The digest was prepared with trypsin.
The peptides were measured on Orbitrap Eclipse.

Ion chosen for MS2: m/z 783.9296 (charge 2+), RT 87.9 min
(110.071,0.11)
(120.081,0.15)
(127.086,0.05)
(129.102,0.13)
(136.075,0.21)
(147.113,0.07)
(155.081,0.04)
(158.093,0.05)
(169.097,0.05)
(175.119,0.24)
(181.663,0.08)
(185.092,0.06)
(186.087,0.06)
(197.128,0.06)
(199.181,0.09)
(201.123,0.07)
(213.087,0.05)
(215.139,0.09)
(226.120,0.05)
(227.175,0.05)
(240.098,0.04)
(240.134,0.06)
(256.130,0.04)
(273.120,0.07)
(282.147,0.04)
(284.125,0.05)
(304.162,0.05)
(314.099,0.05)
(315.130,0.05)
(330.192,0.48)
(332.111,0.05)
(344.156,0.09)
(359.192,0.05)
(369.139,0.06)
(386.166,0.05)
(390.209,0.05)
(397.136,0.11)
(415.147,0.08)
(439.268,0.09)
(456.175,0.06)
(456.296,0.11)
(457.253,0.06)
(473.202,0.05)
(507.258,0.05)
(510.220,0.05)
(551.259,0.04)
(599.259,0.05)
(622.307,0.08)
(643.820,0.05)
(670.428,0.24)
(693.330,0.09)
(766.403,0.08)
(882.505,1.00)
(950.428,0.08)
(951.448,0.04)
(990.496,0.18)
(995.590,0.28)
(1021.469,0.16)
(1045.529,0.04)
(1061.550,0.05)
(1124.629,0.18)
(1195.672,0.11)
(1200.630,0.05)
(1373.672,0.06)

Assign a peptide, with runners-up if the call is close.
VSANAELPDTLPAIR [firm, 99%]

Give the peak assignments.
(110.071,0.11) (none)
(120.081,0.15) (none)
(127.086,0.05) (none)
(129.102,0.13) (none)
(136.075,0.21) (none)
(147.113,0.07) (none)
(155.081,0.04) (none)
(158.093,0.05) (y1-NH3)
(169.097,0.05) (b2-H2O)
(175.119,0.24) (y1)
(181.663,0.08) (none)
(185.092,0.06) (none)
(186.087,0.06) (none)
(197.128,0.06) (none)
(199.181,0.09) (none)
(201.123,0.07) (none)
(213.087,0.05) (none)
(215.139,0.09) (none)
(226.120,0.05) (none)
(227.175,0.05) (none)
(240.098,0.04) (none)
(240.134,0.06) (b3-H2O)
(256.130,0.04) (none)
(273.120,0.07) (int. SAN)
(282.147,0.04) (none)
(284.125,0.05) (none)
(304.162,0.05) (none)
(314.099,0.05) (none)
(315.130,0.05) (int. NAE)
(330.192,0.48) (none)
(332.111,0.05) (none)
(344.156,0.09) (int. SANA)
(359.192,0.05) (none)
(369.139,0.06) (none)
(386.166,0.05) (int. ANAE)
(390.209,0.05) (none)
(397.136,0.11) (none)
(415.147,0.08) (none)
(439.268,0.09) (y4-NH3)
(456.175,0.06) (none)
(456.296,0.11) (y4)
(457.253,0.06) (none)
(473.202,0.05) (none)
(507.258,0.05) (none)
(510.220,0.05) (none)
(551.259,0.04) (none)
(599.259,0.05) (none)
(622.307,0.08) (none)
(643.820,0.05) (none)
(670.428,0.24) (y6)
(693.330,0.09) (none)
(766.403,0.08) (none)
(882.505,1.00) (y8)
(950.428,0.08) (none)
(951.448,0.04) (none)
(990.496,0.18) (none)
(995.590,0.28) (y9)
(1021.469,0.16) (none)
(1045.529,0.04) (none)
(1061.550,0.05) (none)
(1124.629,0.18) (y10)
(1195.672,0.11) (y11)
(1200.630,0.05) (none)
(1373.672,0.06) (none)

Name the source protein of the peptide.
ESX-3 secretion system protein EccE3 (eccE3, P9WJE5), residues 214 to 228.

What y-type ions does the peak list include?
y1, y4, y6, y8, y9, y10 and y11.

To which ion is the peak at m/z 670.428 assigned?
The annotation at m/z 670.428 is y6, which stands for the last 6 residues (TLPAIR), charge 1+.

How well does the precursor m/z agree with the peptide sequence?
The calculated m/z comes out at 783.9279, for an error of +2.1 ppm.